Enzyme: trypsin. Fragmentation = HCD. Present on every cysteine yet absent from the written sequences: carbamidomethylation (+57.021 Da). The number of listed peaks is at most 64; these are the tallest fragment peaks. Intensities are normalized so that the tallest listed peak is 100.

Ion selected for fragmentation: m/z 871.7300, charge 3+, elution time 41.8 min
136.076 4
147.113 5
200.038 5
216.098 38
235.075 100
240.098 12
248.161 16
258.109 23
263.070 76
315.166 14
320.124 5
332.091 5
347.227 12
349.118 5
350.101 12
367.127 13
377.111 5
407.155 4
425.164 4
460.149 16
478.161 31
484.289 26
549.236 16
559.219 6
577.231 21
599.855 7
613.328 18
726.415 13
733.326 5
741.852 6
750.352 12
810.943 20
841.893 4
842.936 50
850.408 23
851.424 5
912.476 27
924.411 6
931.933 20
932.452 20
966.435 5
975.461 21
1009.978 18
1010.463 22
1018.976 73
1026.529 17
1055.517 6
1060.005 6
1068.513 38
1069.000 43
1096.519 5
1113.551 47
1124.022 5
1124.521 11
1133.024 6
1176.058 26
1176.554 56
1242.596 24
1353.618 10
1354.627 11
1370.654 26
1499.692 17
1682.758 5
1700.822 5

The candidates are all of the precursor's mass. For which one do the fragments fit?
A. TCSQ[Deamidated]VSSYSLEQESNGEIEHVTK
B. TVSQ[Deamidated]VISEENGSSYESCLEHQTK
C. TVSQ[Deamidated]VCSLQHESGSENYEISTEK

The answer is A. Ion types: b and y; matched: 23 for A, 2 for B and 1 for C.

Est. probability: 98%
What each peak is:
- 1018.976: y18^2+
- 1176.554: y21^2+
- 1113.551: y10
- 1068.513: y19^2+
- 478.161: b4
- 912.476: y8
- 484.289: y4
- 1370.654: y12
- 1242.596: y11
- 850.408: y15^2+
- 258.109: internal-EQ
- 1010.463: y18-NH3^2+
- 577.231: b5
- 975.461: y17^2+
- 931.933: y16^2+
- 613.328: y5
- 1009.978: y18-H2O^2+
- 1026.529: y9
- 1499.692: y13
- 248.161: y2
- 460.149: b4-H2O
- 549.236: a5
- 726.415: y6
- 240.098: internal-EQ-H2O
- 750.352: y13^2+
- 347.227: y3
- 1124.521: y20-NH3^2+
- 1354.627: y12-NH3 isotope
- 1353.618: y12-NH3
- 559.219: b5-H2O
- 741.852: y13-NH3^2+
- 1060.005: y19-NH3^2+
- 1133.024: y20^2+
- 147.113: y1
- 349.118: b3
- 377.111: internal-CSQ[Deamidated]
- 1124.022: y20-H2O^2+
- 966.435: y17-H2O^2+
- 1096.519: y10-NH3
- 1682.758: y15-NH3
- 425.164: internal-SSYS
- 841.893: y15-NH3^2+
- 136.076: immonium Y